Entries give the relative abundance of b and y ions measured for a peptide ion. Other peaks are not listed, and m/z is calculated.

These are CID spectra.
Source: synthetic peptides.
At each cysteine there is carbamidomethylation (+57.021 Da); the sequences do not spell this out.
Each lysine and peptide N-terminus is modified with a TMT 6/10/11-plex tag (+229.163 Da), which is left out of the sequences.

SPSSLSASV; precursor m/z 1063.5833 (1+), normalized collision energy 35
317.202; 90 (b1),
501.287; 130 (b3),
588.319; 480 (b4),
701.403; 740 (b5),
747.388; 430 (y8),
788.435; 980 (b6),
859.472; 1000 (b7),
946.504; 1000 (b8)

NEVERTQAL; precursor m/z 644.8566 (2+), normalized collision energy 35
344.213; 60 (b1),
429.238; 100 (b5(2+)),
473.256; 190 (b2),
479.761; 40 (b6(2+)),
543.791; 290 (b7(2+)),
572.324; 180 (b3),
579.309; 240 (b8(2+)),
588.346; 1000 (y5),
701.367; 230 (b4),
717.389; 50 (y6),
816.457; 240 (y7),
857.468; 20 (b5),
945.500; 100 (y8),
958.516; 10 (b6),
1086.574; 10 (b7)

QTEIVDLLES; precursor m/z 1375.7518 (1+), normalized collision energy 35
459.276; 30 (b2),
588.319; 210 (b3),
701.403; 240 (b4),
800.472; 260 (b5),
915.498; 1000 (b6),
1028.583; 730 (b7),
1141.667; 690 (b8),
1270.709; 810 (b9)

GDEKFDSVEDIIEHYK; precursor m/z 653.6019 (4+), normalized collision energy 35
338.703; 200 (y3(2+)),
376.276; 200 (y1),
402.219; 60 (b2),
403.224; 60 (y4(2+)),
444.763; 20 (b4(2+)),
459.766; 70 (y5(2+)),
516.308; 310 (y6(2+)),
518.297; 30 (b5(2+)),
531.261; 20 (b3),
539.339; 430 (y2),
573.821; 50 (y7(2+)),
575.296; 20 (y12(3+)),
575.811; 320 (b6(2+)),
619.327; 80 (b7(2+)),
638.343; 40 (y8(2+)),
668.861; 80 (b8(2+)),
676.398; 220 (y3),
691.690; 310 (b14(3+)),
694.382; 40 (y13(3+)),
731.393; 140 (y10(2+)),
733.382; 70 (b9(2+)),
737.396; 180 (y14(3+)),
746.044; 80 (b15(3+)),
788.906; 20 (y11(2+)),
790.896; 1000 (b10(2+)),
805.441; 120 (y4),
847.438; 270 (b11(2+)),
903.980; 210 (b12(2+)),
918.525; 20 (y5),
968.501; 430 (b13(2+))

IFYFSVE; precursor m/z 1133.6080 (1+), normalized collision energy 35
343.254; 115 (b1),
490.323; 391 (b2),
644.293; 11 (y5),
653.386; 701 (b3),
800.454; 862 (b4),
887.486; 1000 (b5),
986.555; 770 (b6)

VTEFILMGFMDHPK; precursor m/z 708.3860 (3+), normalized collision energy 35
305.697; 100 (y3(2+)),
329.239; 30 (b1),
363.211; 20 (y4(2+)),
376.276; 140 (y1),
428.731; 30 (y5(2+)),
430.286; 10 (b2),
473.328; 1000 (y2),
502.265; 30 (y6(2+)),
530.776; 90 (y7(2+)),
559.329; 120 (b3),
596.296; 90 (y8(2+)),
610.387; 150 (y3),
652.838; 160 (y9(2+)),
725.414; 80 (y4),
782.914; 70 (y11(2+)),
819.481; 270 (b5),
825.915; 390 (b12(2+)),
856.455; 90 (y5),
874.441; 20 (b13(2+)),
897.960; 50 (y13(2+)),
932.565; 280 (b6),
1003.523; 30 (y6),
1060.545; 100 (y7),
1063.606; 120 (b7),
1120.627; 120 (b8),
1191.585; 40 (y8),
1267.696; 70 (b9),
1304.669; 20 (y9),
1398.736; 30 (b10),
1513.763; 180 (b11)

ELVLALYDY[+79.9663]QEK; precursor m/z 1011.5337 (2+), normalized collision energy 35
359.213; 300 (b1),
376.276; 320 (y1),
472.297; 560 (b2),
505.318; 100 (y2),
571.365; 750 (b3),
633.377; 100 (y3),
634.294; 20 (y7(2+)),
669.813; 20 (y8(2+)),
684.449; 720 (b4),
726.355; 20 (y9(2+)),
755.486; 1000 (b5),
775.889; 40 (y10(2+)),
832.431; 50 (y11(2+)),
868.570; 830 (b6),
876.407; 810 (y4),
991.434; 680 (y5),
1031.634; 150 (b7),
1146.661; 660 (b8),
1154.497; 860 (y6),
1267.581; 670 (y7),
1338.618; 630 (y8),
1389.690; 60 (b9),
1451.702; 590 (y9),
1517.749; 60 (b10),
1550.771; 200 (y10),
1646.792; 190 (b11),
1663.855; 120 (y11)

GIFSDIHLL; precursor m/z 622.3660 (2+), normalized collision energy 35
382.245; 40 (y3),
495.329; 140 (y4),
500.277; 1000 (b7(2+)),
547.344; 10 (b3),
556.819; 650 (b8(2+)),
749.403; 380 (b5),
862.487; 340 (b6),
999.546; 30 (b7)